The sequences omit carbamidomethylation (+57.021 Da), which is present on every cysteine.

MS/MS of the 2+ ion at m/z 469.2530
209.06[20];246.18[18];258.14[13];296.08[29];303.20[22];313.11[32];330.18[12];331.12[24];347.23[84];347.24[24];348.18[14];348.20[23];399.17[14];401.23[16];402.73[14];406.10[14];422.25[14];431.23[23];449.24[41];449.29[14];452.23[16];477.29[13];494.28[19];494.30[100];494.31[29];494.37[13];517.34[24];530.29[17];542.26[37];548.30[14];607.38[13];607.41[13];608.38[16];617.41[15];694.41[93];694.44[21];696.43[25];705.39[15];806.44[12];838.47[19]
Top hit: DQSIFTVK
Posterior probability: 99%
Chemical formula: C42H68N10O14
Calculated mass: 936.4916 Da
Share of listed intensity explained: 38%
Backbone bonds with an ion: 5 of 7
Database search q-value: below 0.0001
Source protein: Meiotically up-regulated gene 157 protein (mug157, Q10449)
Position in protein: 218-225
Species: Schizosaccharomyces pombe
Measured neutral mass: 936.491 Da
Interpreted peaks: 246.18 is y2 | 313.11 is b3-H2O | 331.12 is b3 | 347.23 is y3 | 402.73 is y7-H2O++ | 494.30 is y4 | 607.38 is y5 | 694.41 is y6

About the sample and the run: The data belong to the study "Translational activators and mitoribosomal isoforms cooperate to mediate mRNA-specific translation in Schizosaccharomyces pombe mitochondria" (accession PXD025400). The biological source of the sample is Schizosaccharomyces pombe 927. Digested with trypsin. Run on timsTOF Pro.